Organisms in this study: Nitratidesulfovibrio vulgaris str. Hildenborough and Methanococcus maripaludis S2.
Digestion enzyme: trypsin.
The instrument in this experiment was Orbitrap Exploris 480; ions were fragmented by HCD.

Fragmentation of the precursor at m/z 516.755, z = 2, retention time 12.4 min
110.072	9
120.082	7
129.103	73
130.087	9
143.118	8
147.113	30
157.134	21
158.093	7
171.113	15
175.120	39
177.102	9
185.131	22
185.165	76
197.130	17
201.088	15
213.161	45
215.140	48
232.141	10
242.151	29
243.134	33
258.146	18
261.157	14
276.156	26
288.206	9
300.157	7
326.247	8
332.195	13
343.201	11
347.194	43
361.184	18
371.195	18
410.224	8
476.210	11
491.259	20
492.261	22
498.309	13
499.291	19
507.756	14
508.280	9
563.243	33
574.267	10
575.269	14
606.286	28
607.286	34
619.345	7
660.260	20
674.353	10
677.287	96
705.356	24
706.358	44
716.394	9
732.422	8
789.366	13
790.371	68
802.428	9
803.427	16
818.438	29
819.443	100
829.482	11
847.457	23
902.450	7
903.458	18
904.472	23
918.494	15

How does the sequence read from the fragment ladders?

A neutral mass of 1031.495 Da follows from the precursor at m/z 516.755 with charge 2+.

For the y series, read from the C-terminus and start from water plus a proton (19.018):
y1 175.120: +156.102 = R
y2 232.141: +57.021 = G
y3 361.184: +129.043 = E
y4 476.210: +115.026 = D
y5 563.243: +87.033 = S
y6 677.287: +114.044 = N
y7 790.371: +113.084 = L/I
y8 903.458: +113.087 = L/I
Final y -> MH+: 129.04 = E

The matched peptide is ELINSDEGR, calculated mass 1031.488 Da. The mass differences alone cannot distinguish L from I.

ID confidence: almost certain
Peak assignments: y1 175.120 | y2 232.141 | y3 361.184 | y4 476.210 | y5 563.243 | y6 677.287 | y7 790.371 | y8 903.458 | b2 243.134 | y1-NH3 158.093 | y6-NH3 660.260 | a2 215.140